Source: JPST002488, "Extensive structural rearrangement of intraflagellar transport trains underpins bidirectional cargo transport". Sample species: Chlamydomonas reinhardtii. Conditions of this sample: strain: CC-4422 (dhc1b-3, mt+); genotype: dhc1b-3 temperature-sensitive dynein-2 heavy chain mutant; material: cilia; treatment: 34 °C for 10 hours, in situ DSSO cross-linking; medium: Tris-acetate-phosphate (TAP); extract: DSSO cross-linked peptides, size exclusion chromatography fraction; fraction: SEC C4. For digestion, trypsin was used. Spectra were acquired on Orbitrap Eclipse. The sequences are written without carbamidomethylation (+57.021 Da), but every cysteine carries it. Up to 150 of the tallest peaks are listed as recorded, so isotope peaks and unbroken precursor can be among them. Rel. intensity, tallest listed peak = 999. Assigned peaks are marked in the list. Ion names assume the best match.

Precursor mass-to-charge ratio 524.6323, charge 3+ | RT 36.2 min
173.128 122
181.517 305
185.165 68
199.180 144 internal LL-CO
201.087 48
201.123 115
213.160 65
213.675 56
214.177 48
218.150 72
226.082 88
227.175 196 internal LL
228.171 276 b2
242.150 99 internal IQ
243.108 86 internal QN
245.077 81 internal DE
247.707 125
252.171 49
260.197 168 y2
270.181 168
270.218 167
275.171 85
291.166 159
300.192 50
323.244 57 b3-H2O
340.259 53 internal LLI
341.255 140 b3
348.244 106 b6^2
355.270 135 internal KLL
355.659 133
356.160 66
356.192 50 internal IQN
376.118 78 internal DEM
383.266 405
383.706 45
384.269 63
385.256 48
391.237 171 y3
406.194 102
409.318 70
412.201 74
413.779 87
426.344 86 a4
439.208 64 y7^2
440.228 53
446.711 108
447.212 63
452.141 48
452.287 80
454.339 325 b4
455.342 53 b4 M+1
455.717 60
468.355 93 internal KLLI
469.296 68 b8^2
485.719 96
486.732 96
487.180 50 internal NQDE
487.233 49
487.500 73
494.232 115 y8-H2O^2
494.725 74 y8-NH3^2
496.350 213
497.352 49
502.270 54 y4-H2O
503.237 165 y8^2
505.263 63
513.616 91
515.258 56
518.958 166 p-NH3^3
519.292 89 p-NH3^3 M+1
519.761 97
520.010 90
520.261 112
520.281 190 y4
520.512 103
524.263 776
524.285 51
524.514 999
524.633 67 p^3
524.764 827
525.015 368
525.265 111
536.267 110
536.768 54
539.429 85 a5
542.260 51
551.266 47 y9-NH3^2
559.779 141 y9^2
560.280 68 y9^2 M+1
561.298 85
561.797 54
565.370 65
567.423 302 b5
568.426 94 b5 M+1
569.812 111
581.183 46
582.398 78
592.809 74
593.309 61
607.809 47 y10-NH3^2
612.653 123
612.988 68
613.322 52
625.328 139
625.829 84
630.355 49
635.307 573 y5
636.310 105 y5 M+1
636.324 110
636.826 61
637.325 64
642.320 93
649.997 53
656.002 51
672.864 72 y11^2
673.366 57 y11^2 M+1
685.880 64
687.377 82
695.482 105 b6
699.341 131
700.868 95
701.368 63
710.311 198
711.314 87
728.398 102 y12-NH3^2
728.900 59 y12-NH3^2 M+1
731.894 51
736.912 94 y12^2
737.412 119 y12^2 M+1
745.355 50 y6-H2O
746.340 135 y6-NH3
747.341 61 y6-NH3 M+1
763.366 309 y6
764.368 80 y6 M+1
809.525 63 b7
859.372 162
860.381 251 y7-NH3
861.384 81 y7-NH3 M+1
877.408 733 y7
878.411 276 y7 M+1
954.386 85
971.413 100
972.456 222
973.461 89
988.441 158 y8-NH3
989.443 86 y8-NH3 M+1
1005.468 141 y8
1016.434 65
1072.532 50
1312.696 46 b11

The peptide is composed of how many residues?
Residues: 13.

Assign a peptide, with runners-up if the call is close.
{"VKLLIQNQDEMIK": "99%"}

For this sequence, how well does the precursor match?
The calculated m/z is 524.6324, so the error is -0.1 ppm.

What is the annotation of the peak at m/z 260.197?
m/z: 260.197 | Ion: y2 | Description: the last 2 residues (IK), charge 1+